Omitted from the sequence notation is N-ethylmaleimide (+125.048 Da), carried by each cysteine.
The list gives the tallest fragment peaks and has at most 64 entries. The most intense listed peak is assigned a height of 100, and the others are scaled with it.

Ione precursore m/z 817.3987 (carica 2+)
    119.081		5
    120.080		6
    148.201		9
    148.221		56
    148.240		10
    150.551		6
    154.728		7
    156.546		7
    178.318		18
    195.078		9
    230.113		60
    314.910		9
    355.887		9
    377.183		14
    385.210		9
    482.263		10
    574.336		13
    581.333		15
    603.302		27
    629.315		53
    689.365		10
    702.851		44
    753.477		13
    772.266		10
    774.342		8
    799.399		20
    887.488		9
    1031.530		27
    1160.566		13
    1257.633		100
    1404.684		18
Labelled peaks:
y5	574.336
y10	1031.530
y11 +E	1160.566
y12 +P	1257.633
y12++	629.315
y13 +F	1404.684
y13++	702.851
b2 +TQ	230.113
b3 +F	377.183
y7-NH3	799.399
imm F	120.080
Likeliest peptide: TQFPEGSAQNSQLAR
P(correct): 90%
Alternative assignments: -
Elemental formula: C68H108N22O25
Mass error: -1.7 ppm
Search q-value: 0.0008

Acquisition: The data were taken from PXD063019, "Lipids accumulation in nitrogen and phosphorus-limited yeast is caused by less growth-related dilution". Species listed for the study: Yarrowia lipolytica and Rhodotorula toruloides. Recorded for this sample: strain: IFO0880; material: cells; method: label-free data-dependent acquisition, Orbitrap Fusion Lumos. Peptides were generated by digestion with trypsin. The peptide ions were fragmented by HCD.